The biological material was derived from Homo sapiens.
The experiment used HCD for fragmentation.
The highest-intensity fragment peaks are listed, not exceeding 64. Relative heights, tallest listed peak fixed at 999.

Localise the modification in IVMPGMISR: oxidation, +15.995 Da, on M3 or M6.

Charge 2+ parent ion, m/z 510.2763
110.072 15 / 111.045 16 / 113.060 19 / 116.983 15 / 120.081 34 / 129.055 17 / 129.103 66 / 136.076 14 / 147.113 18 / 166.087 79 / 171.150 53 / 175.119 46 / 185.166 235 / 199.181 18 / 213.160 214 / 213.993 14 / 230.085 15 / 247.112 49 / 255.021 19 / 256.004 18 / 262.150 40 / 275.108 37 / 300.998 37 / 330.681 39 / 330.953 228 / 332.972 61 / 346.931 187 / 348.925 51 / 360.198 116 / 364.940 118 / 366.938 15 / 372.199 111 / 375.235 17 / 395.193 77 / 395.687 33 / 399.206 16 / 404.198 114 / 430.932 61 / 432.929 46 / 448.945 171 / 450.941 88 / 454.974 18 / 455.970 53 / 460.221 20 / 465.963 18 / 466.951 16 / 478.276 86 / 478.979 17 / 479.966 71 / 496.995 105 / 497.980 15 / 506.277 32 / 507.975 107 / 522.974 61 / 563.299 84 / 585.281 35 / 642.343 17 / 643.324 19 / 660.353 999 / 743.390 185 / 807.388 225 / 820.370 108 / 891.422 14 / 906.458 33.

M3, not M6, is consistent with b3 at 360.198, y5 at 563.299 and y6 at 660.353. M3 carries the modification: IVM[Oxidation]PGMISR.

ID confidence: confident, 99%
Peak identities:
175.119: y1
262.150: y2
375.235: y3
506.277: y4
563.299: y5
660.353: y6
330.681: y6++
807.388: y7
404.198: y7++
906.458: y8
213.160: b2
360.198: b3
642.343: y6-H2O
643.324: y6-NH3
743.390: y7-CH4SO
372.199: y7-CH4SO++
395.193: y7-H2O++
395.687: y7-NH3++
185.166: a2
478.276: prec-CH4SO++
247.112: VM[Oxidation] internal
399.206: PGMI internal